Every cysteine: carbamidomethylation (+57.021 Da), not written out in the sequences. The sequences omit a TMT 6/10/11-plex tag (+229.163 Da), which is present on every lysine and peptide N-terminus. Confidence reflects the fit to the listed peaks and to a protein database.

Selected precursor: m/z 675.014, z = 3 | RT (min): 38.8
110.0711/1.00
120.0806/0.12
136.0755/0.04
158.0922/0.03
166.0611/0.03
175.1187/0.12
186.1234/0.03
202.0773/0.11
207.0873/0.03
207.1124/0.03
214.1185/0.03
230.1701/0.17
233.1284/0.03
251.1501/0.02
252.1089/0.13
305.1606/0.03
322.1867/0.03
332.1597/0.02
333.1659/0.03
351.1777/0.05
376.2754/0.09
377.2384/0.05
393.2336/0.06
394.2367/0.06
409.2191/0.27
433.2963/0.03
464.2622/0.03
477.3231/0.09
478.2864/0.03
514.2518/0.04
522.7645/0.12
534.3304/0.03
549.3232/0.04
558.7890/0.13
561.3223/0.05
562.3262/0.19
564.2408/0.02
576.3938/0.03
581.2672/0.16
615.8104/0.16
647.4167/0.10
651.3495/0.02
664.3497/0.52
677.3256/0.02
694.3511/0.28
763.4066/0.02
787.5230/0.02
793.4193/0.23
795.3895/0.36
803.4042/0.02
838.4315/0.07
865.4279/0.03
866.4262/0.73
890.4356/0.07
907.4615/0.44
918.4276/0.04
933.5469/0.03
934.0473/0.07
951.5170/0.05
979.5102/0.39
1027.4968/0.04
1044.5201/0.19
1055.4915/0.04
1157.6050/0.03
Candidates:
#1 FTADMAIHNVIGDSFR	99%
Elemental formula: C87[13C]4H140N23[15N]O26S; Share of listed intensity explained: 82%; Cleavages seen: 14 of 15; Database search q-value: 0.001; Observed mass: 2022.020 Da
Marked peaks:
110.0711/1.00 (Imm-H)
120.0806/0.12 (Imm-F)
136.0755/0.04 (?)
158.0922/0.03 (y(1)-NH3)
166.0611/0.03 (?)
175.1187/0.12 (y(1))
186.1234/0.03 (int NV-CO)
202.0773/0.11 (?)
207.0873/0.03 (?)
207.1124/0.03 (?)
214.1185/0.03 (int NV)
230.1701/0.17 (tag ion)
233.1284/0.03 (?)
251.1501/0.02 (int IH)
252.1089/0.13 (int HN)
305.1606/0.03 (y(2)-NH3)
322.1867/0.03 (y(2))
332.1597/0.02 (?)
333.1659/0.03 (?)
351.1777/0.05 (int HNV)
376.2754/0.09 (?)
377.2384/0.05 (b(1))
393.2336/0.06 (?)
394.2367/0.06 (?)
409.2191/0.27 (y(3))
433.2963/0.03 (?)
464.2622/0.03 (int IHNV)
477.3231/0.09 (?)
478.2864/0.03 (b(2))
514.2518/0.04 (y(9)-NH3++)
522.7645/0.12 (y(9)++)
534.3304/0.03 (?)
549.3232/0.04 (b(3))
558.7890/0.13 (b(8)++)
561.3223/0.05 (?)
562.3262/0.19 (?)
564.2408/0.02 (y(5)-NH3)
576.3938/0.03 (?)
581.2672/0.16 (y(5))
615.8104/0.16 (b(9)++)
647.4167/0.10 (?)
651.3495/0.02 (?)
664.3497/0.52 (b(4))
677.3256/0.02 (y(6)-NH3)
694.3511/0.28 (y(6))
763.4066/0.02 (?)
787.5230/0.02 (?)
793.4193/0.23 (y(7))
795.3895/0.36 (b(5))
803.4042/0.02 (?)
838.4315/0.07 (a(6))
865.4279/0.03 (?)
866.4262/0.73 (b(6))
890.4356/0.07 (y(8)-NH3)
907.4615/0.44 (y(8))
918.4276/0.04 (?)
933.5469/0.03 (?)
934.0473/0.07 (?)
951.5170/0.05 (a(7))
979.5102/0.39 (b(7))
1027.4968/0.04 (y(9)-NH3)
1044.5201/0.19 (y(9))
1055.4915/0.04 (?)
1157.6050/0.03 (y(10))

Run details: The specimen is from Chryseobacterium sp. P567. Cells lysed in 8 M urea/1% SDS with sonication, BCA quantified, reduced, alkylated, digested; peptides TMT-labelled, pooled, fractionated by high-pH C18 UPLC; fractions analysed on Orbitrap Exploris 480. Conditions of this sample: strain: WX1; material: cells; time: 24 h; medium: doxycycline degradation medium. Digestion of the proteins employed trypsin. Setup: Orbitrap Exploris 480, HCD.